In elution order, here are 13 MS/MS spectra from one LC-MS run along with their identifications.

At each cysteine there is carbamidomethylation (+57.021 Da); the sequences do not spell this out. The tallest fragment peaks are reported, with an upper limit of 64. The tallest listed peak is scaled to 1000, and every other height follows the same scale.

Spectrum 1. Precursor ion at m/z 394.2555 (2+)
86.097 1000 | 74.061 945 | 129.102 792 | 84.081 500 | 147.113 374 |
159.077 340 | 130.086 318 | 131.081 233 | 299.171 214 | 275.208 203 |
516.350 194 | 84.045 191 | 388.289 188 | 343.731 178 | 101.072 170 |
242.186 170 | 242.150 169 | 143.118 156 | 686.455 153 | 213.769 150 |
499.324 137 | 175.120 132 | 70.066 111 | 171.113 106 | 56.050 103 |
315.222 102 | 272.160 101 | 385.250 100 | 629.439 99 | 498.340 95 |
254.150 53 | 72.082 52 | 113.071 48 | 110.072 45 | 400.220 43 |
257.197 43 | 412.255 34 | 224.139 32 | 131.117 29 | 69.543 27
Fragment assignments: a1 at 74.061 | immonium Q-NH3 at 84.045 | immonium K-NH3 at 84.081 | immonium L/I at 86.097 | immonium Q at 101.072 | y1-H2O at 129.102 | y1-NH3 at 130.086 | a2 at 131.081 | internal-GL-CO at 143.118 | y1 at 147.113 | b2 at 159.077 | internal-GL at 171.113 | internal-LQ at 242.150 | internal-LK at 242.186 | b3-H2O at 254.150 | y2-H2O at 257.197 | b3 at 272.160 | y2 at 275.208 | internal-GLQ at 299.171 | y5++ at 315.222 | y6++ at 343.731 | p-H2O++ at 385.250 | y3 at 388.289 | b4 at 400.220 | internal-GLQL at 412.255 | y4-H2O at 498.340 | y4-NH3 at 499.324 | y4 at 516.350 | y5 at 629.439 | y6 at 686.455
Candidate peptides:
  TGLQLKK (0.99)
Residues the ladder does not order: none

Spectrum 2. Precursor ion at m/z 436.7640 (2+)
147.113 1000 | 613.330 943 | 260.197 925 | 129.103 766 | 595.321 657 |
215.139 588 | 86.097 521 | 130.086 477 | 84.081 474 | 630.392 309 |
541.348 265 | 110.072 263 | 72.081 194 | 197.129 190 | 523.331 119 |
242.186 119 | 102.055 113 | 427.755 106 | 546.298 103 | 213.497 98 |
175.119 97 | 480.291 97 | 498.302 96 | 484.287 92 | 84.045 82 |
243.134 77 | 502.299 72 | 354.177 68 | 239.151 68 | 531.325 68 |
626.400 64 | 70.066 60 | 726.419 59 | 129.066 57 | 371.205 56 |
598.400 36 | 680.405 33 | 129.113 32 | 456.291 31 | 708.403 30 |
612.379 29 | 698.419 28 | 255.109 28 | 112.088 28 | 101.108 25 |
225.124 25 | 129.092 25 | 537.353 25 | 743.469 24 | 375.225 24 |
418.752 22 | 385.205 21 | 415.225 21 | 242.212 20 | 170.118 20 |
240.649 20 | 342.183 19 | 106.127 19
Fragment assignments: immonium V at 72.081 | immonium E-H2O at 84.045 | immonium K-NH3 at 84.081 | immonium L/I at 86.097 | immonium K at 101.108 | a1 at 102.055 | immonium R-NH3 at 112.088 | y1-H2O at 129.103 | immonium R at 129.113 | y1-NH3 at 130.086 | y1 at 147.113 | a2 at 215.139 | b2-H2O at 225.124 | b4-H2O++ at 240.649 | y2-H2O at 242.186 | b2 at 243.134 | y2 at 260.197 | internal-VRD at 371.205 | y3 at 375.225 | p-H2O++ at 427.755 | b4-H2O at 480.291 | internal-IVRD at 484.287 | b4 at 498.302 | y4 at 531.325 | b5-H2O at 595.321 | y5-H2O at 612.379 | b5 at 613.330 | y5 at 630.392 | a6 at 698.419 | b6-H2O at 708.403 | b6 at 726.419
Candidate peptides:
  EIVRDIK (0.99)
Residues the ladder does not order: E1-I2

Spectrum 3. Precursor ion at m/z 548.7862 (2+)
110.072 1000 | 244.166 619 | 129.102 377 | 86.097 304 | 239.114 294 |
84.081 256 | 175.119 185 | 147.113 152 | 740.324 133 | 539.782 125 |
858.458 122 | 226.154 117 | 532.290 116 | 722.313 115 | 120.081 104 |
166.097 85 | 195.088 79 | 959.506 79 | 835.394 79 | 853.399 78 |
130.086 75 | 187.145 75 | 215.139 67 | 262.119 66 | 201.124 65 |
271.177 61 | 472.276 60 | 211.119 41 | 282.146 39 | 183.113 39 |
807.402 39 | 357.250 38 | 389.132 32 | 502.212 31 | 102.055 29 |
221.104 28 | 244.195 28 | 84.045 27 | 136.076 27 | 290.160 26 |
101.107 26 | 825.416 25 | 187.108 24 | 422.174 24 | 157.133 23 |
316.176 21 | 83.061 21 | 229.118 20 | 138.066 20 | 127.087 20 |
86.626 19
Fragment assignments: immonium K-NH3 at 84.081 | immonium L/I at 86.097 | immonium K at 101.107 | immonium H at 110.072 | y1-H2O at 129.102 | y1-NH3 at 130.086 | y1 at 147.113 | internal-TL-CO at 187.145 | internal-DL-CO at 201.124 | a2 at 211.119 | internal-TL at 215.139 | b2-H2O at 221.104 | y2-H2O at 226.154 | internal-DL at 229.118 | b2 at 239.114 | y2 at 244.166 | y3 at 357.250 | internal-TGDD at 389.132 | y4 at 472.276 | p-H2O++ at 539.782 | b7-H2O at 722.313 | b7 at 740.324 | a8 at 825.416 | b8-H2O at 835.394 | b8 at 853.399 | y8 at 858.458 | y9 at 959.506
Candidate peptides:
  HTLTGDDLPK (0.99)
Residues the ladder does not order: L3-D6

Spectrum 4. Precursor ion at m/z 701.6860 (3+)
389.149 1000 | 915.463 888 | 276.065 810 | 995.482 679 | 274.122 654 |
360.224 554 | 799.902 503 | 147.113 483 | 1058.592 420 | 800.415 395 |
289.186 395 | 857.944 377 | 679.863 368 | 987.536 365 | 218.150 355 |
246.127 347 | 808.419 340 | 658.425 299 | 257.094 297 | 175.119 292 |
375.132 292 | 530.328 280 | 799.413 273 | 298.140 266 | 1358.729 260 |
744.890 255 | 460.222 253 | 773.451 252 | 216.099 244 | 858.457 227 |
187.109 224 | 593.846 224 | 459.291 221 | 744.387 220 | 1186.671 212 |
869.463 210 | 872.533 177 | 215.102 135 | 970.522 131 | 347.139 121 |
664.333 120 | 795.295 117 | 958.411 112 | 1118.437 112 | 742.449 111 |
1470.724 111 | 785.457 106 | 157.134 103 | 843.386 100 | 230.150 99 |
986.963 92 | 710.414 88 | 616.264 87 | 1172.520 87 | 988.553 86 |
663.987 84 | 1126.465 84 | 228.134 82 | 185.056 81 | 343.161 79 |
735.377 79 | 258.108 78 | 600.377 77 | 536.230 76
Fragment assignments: y1 at 147.113 | internal-DV-CO at 187.109 | internal-DV at 215.102 | y2 at 218.150 | internal-VQ at 228.134 | y5++ at 230.150 | a2 at 246.127 | internal-QE at 258.108 | b2 at 274.122 | internal-CD at 276.065 | y3 at 289.186 | internal-DVQ at 343.161 | y4 at 360.224 | internal-CDV at 375.132 | b3 at 389.149 | y5 at 459.291 | y6 at 530.328 | y12++ at 593.846 | y7 at 658.425 | y19+++ at 663.987 | y14++ at 679.863 | y15-H2O++ at 735.377 | y15++ at 744.387 | y15++ isotope at 744.890 | y8 at 773.451 | y16-H2O++ at 799.413 | y16-NH3++ at 799.902 | y16++ at 808.419 | y17++ at 857.944 | y9 at 872.533 | y18++ at 915.463 | y10-NH3 at 970.522 | y19-NH3++ at 986.963 | y10 at 987.536 | y19++ at 995.482 | y11 at 1058.592 | y12 at 1186.671 | y14 at 1358.729 | y15-NH3 at 1470.724
Candidate peptides:
  ICDVQEGDKADVDKAVAAAK (0.99)
Residues the ladder does not order: G7-D8

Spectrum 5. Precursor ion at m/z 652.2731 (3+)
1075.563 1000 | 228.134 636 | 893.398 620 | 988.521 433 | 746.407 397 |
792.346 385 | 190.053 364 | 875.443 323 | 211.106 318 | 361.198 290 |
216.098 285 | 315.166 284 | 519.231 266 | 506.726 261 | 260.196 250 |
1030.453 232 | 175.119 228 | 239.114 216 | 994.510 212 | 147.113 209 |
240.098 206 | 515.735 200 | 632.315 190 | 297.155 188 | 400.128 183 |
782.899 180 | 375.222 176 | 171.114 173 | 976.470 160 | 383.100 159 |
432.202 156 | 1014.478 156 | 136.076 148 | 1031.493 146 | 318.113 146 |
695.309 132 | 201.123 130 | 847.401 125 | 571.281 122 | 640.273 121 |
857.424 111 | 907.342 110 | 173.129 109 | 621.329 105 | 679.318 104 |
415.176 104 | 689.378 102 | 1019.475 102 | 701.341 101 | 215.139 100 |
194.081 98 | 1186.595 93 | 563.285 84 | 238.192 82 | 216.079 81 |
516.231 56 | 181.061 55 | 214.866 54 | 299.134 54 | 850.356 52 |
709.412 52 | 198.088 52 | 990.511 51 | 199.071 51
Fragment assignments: y1 at 175.119 | b2-H2O at 239.114 | b2-NH3 at 240.098 | b3-NH3 at 400.128 | y3-NH3 at 415.176 | y3 at 432.202 | y8-H2O++ at 506.726 | y8++ at 515.735 | y4 at 519.231 | y5 at 632.315 | y11-H2O++ at 695.309 | y6 at 792.346 | y7 at 893.398 | b7-H2O at 907.342 | y8 at 1030.453
Candidate peptides:
  QQCMETFHTCISPCR (0.99)
Residues the ladder does not order: Q1-F7, P13-C14

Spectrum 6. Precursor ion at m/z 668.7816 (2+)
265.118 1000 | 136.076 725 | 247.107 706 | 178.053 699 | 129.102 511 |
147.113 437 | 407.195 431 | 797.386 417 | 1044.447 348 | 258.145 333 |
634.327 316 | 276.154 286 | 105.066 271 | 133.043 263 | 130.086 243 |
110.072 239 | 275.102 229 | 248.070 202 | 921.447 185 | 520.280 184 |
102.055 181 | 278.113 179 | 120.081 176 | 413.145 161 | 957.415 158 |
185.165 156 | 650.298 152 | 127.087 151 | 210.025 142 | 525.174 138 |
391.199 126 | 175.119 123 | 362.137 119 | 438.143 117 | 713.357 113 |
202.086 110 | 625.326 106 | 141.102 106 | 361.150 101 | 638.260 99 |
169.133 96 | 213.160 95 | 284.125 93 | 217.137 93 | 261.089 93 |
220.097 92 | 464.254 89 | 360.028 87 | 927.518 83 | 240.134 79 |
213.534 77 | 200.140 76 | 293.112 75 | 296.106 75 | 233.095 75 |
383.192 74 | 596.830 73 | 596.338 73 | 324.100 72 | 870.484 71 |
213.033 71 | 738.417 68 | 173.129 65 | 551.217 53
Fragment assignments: a1 at 102.055 | y1-H2O at 129.102 | y1-NH3 at 130.086 | immonium C(cam) at 133.043 | immonium Y at 136.076 | y1 at 147.113 | internal-ME-CO at 233.095 | internal-SC at 248.070 | y2-H2O at 258.145 | internal-ME at 261.089 | a2 at 265.118 | b2-H2O at 275.102 | y2 at 276.154 | internal-YN at 278.113 | b2 at 293.112 | internal-CY-CO at 296.106 | internal-CY at 324.100 | b3-H2O at 362.137 | internal-YNL at 391.199 | y3 at 407.195 | internal-CYN at 438.143 | y4 at 520.280 | internal-SCYN at 525.174 | y5 at 634.327 | y6 at 797.386 | y7 at 957.415 | y8 at 1044.447
Candidate peptides:
  EYSCYNLMEK (0.99)
Residues the ladder does not order: E1-Y2

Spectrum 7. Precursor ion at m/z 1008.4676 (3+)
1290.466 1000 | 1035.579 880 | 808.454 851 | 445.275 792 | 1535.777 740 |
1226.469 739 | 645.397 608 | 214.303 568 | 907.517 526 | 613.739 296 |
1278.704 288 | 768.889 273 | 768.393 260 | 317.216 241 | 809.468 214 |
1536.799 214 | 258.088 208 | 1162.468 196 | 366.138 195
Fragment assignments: internal-PC at 258.088 | y3 at 317.216 | y5 at 445.275 | y7 at 645.397 | y15++ at 768.393 | y15++ isotope at 768.889 | y8 at 808.454 | y9 at 907.517 | y10 at 1035.579 | y13 at 1278.704 | y15 at 1535.777
Candidate peptides:
  VVPDQM[+15.9949]M[+15.9949]SHGGTTDPCGSVQVYSIGALGK (0.90)
Residues the ladder does not order: V1-D14, P15-C16, G17-V19, S23-I24, G25-A26, L27-K29

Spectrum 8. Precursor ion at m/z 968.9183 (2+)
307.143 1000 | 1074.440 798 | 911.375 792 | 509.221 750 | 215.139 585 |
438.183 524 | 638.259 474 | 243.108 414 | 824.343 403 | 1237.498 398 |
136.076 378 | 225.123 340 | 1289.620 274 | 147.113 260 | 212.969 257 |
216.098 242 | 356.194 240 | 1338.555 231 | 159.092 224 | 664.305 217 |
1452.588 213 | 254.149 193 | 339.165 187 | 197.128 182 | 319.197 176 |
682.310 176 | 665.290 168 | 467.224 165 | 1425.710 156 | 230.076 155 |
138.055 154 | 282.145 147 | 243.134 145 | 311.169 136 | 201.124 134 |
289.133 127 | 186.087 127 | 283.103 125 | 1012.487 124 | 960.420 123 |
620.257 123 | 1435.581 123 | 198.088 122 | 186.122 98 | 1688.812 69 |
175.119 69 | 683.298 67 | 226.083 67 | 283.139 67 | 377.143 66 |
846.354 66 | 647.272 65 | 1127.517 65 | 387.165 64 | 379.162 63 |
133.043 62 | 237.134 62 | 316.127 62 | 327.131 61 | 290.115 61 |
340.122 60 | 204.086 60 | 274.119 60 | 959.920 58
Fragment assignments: immonium C(cam) at 133.043 | immonium Y at 136.076 | y1 at 147.113 | immonium W at 159.092 | internal-GQ at 186.087 | internal-NT-H2O at 198.088 | a2 at 215.139 | internal-NT at 216.098 | b2-H2O at 225.123 | internal-QN at 243.108 | b2 at 243.134 | internal-SW at 274.119 | b3-H2O at 282.145 | y2-H2O at 289.133 | y2-NH3 at 290.115 | y2 at 307.143 | internal-WE at 316.127 | internal-YY at 327.131 | b4-H2O at 339.165 | internal-LGGQ at 356.194 | internal-NTY at 379.162 | internal-WEA at 387.165 | y3 at 438.183 | b5-H2O at 467.224 | y4 at 509.221 | y5-H2O at 620.257 | y5 at 638.259 | b7-H2O at 682.310 | b7-NH3 at 683.298 | y6 at 824.343 | b8-NH3 at 846.354 | y7 at 911.375 | p-H2O++ at 959.920 | p-H2O++ isotope at 960.420 | y8 at 1074.440 | y9 at 1237.498 | y10 at 1338.555 | y11-NH3 at 1435.581 | y11 at 1452.588
Candidate peptides:
  ELGGQNTYYSWEAMCK (0.99)
Residues the ladder does not order: E1-L2, G3-Q5

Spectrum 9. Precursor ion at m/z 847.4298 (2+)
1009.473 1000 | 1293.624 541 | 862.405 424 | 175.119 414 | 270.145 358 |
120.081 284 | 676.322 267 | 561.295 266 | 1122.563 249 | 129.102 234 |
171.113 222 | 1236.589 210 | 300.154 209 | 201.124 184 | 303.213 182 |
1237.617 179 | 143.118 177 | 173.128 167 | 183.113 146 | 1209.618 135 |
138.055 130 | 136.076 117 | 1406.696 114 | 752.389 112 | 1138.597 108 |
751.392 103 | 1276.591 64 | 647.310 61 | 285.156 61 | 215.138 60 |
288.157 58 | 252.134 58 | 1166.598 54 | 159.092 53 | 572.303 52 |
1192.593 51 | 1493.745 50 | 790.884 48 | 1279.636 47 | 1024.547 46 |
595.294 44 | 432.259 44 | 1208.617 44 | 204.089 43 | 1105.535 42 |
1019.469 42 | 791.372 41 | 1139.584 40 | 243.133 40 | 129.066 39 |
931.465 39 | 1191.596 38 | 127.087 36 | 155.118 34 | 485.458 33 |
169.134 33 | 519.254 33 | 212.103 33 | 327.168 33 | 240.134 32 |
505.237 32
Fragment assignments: immonium F at 120.081 | internal-LG-CO at 143.118 | immonium W at 159.092 | internal-LG at 171.113 | a2 at 173.128 | y1 at 175.119 | b2-H2O at 183.113 | b2 at 201.124 | b3-H2O at 270.145 | internal-LGN at 285.156 | b3 at 288.157 | y2 at 303.213 | y3 at 432.259 | y7++ at 505.237 | y4 at 561.295 | b6 at 572.303 | y10++ at 647.310 | y5 at 676.322 | y13++ at 790.884 | y6 at 862.405 | y7 at 1009.473 | y8-NH3 at 1105.535 | y8 at 1122.563 | y9 at 1236.589 | y10-NH3 at 1276.591 | y10 at 1293.624 | y11 at 1406.696 | y12 at 1493.745
Candidate peptides:
  ISSLGNIFWDEEKR (0.99)
Residues the ladder does not order: none

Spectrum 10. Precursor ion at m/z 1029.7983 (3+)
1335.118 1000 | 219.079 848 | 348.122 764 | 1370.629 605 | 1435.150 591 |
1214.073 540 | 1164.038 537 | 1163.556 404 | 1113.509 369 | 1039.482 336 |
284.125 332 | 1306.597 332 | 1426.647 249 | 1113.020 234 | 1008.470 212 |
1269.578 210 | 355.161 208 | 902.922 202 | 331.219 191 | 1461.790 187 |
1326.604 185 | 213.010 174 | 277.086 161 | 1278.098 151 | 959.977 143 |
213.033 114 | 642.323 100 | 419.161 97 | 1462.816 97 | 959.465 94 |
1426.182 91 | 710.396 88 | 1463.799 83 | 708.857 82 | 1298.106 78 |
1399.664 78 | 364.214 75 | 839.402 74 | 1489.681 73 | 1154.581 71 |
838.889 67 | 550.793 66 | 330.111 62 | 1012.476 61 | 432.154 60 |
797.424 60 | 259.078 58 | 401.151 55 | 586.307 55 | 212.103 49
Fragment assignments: b2 at 219.079 | internal-M[+15.9949]E at 277.086 | b3-CH4SO at 284.125 | b3-H2O at 330.111 | y2 at 331.219 | b3 at 348.122 | b4-CH4SO at 355.161 | y6++ at 364.214 | b4-H2O at 401.151 | b4 at 419.161 | y10++ at 550.793 | y11++ at 586.307 | y13++ at 708.857 | y6-NH3 at 710.396 | y7-NH3 at 797.424 | y15++ at 838.889 | y16++ at 902.922 | y17++ at 959.465 | y18++ at 1039.482 | y19++ at 1113.020 | y11-NH3 at 1154.581 | y20++ at 1163.556 | y21++ at 1214.073 | y22-NH3++ at 1269.578 | y22++ at 1278.098 | y23-NH3++ at 1298.106 | y23++ at 1306.597 | y24-NH3++ at 1326.604 | y24++ at 1335.118 | y25++ at 1370.629 | y13-NH3 at 1399.664 | y26-NH3++ at 1426.647 | y26++ at 1435.150
Candidate peptides:
  AM[+15.9949]EAGGQTTFCLQMENMASQASPGIERR (0.99)
Residues the ladder does not order: A1-M2, M14-E15, N16-M17, S19-S22, P23-E26

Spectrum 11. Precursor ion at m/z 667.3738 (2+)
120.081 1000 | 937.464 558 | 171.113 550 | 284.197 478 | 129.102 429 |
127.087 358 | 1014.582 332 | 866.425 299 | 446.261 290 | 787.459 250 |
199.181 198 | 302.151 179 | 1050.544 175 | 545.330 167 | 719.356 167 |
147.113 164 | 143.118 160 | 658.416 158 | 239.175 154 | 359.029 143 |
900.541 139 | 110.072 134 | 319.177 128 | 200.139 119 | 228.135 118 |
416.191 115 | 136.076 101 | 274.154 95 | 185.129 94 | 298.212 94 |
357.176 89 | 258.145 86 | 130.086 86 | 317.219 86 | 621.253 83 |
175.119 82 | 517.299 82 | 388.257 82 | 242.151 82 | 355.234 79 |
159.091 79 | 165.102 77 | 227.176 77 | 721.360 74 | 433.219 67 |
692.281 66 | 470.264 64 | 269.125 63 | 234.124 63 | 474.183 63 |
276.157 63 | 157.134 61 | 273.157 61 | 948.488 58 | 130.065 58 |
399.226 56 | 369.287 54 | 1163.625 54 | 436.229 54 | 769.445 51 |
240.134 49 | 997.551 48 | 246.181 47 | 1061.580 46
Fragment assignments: immonium F at 120.081 | y1-H2O at 129.102 | y1-NH3 at 130.086 | a2 at 143.118 | y1 at 147.113 | internal-AL-CO at 157.134 | b2 at 171.113 | internal-AL at 185.129 | internal-LI-CO at 199.181 | internal-LI at 227.176 | internal-AAV at 242.151 | y2 at 246.181 | b3 at 284.197 | internal-ALI at 298.212 | y3 at 317.219 | y4 at 388.257 | y5 at 517.299 | y7 at 719.356 | y8 at 866.425 | y9 at 937.464 | y10 at 1050.544 | y11 at 1163.625
Candidate peptides:
  VALIAFSDEAAVK (0.99)
Residues the ladder does not order: V1-A2, S7-D8

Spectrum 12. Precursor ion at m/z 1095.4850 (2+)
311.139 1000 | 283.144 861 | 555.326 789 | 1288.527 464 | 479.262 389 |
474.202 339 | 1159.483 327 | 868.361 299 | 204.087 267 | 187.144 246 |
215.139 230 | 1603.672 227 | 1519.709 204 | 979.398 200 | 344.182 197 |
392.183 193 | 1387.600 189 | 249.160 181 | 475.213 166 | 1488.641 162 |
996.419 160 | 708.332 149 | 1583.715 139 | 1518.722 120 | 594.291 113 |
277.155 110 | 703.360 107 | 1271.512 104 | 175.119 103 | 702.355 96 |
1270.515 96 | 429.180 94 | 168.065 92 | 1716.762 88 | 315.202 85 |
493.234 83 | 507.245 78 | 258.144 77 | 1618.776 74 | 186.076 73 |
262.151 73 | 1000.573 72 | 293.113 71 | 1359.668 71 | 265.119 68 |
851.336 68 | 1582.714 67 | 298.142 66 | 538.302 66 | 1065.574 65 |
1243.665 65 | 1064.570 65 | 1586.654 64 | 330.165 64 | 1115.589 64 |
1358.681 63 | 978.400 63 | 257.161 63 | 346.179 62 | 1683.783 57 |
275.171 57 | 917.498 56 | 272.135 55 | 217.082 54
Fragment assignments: internal-DT at 217.082 | internal-YL-CO at 249.160 | y2-H2O at 257.161 | y2-NH3 at 258.144 | internal-EY-CO at 265.119 | y2 at 275.171 | internal-YL at 277.155 | a2 at 283.144 | internal-EY at 293.113 | b2 at 311.139 | internal-LDT at 330.165 | internal-YLD at 392.183 | b3 at 474.202 | y4 at 479.262 | y5 at 594.291 | y6 at 708.332 | y7-NH3 at 851.336 | y7 at 868.361 | y8-H2O at 978.400 | y8-NH3 at 979.398 | y8 at 996.419 | y9 at 1159.483 | y10-H2O at 1270.515 | y10-NH3 at 1271.512 | y10 at 1288.527 | y11 at 1387.600 | y12 at 1488.641 | y13-NH3 at 1586.654 | y13 at 1603.672 | y14 at 1716.762
Candidate peptides:
  YFYLDTVEYQCNDGFQK (0.90)
Residues the ladder does not order: Y1-F2, G14-F15, Q16-K17

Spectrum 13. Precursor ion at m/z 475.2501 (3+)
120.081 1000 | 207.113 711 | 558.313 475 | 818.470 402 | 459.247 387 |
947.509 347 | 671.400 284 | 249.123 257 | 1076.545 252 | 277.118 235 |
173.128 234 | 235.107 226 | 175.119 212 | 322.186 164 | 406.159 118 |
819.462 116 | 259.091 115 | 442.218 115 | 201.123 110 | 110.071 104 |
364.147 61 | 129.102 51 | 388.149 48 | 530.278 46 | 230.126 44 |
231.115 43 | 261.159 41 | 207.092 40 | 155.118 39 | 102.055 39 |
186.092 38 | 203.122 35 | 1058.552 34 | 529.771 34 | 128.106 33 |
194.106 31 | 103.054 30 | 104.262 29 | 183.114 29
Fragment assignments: immonium E at 102.055 | immonium H at 110.071 | immonium F at 120.081 | a2 at 173.128 | y1 at 175.119 | b2-H2O at 183.114 | b2 at 201.123 | internal-SF-CO at 207.113 | y3++ at 230.126 | internal-SF at 235.107 | internal-FE-CO at 249.123 | internal-EE at 259.091 | internal-FL at 261.159 | internal-FE at 277.118 | y2 at 322.186 | internal-SFE at 364.147 | internal-FEE-H2O at 388.149 | internal-FEE at 406.159 | y3-NH3 at 442.218 | y3 at 459.247 | y8-H2O++ at 529.771 | y4 at 558.313 | y5 at 671.400 | y6 at 818.470 | y7 at 947.509 | y8-H2O at 1058.552 | y8 at 1076.545
Candidate peptides:
  ISFEEFLVHFR (0.99)
Residues the ladder does not order: I1-S2

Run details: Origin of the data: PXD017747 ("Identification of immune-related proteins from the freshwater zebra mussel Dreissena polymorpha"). The biological material was derived from Dreissena polymorpha. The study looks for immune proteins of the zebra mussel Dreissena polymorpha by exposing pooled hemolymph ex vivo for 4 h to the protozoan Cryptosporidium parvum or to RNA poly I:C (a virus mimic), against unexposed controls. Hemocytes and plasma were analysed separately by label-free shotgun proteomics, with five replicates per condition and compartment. Hemolymph centrifuged into hemocytes (Tri-reagent extraction) and plasma (acetone precipitation); short SDS-PAGE migration, single band, trypsin digestion; nanoLC C18 90 min gradient, Q Exactive HF data-dependent Top20, spectral counting. Digestion was done with trypsin. Spectra were acquired on Q Exactive HF.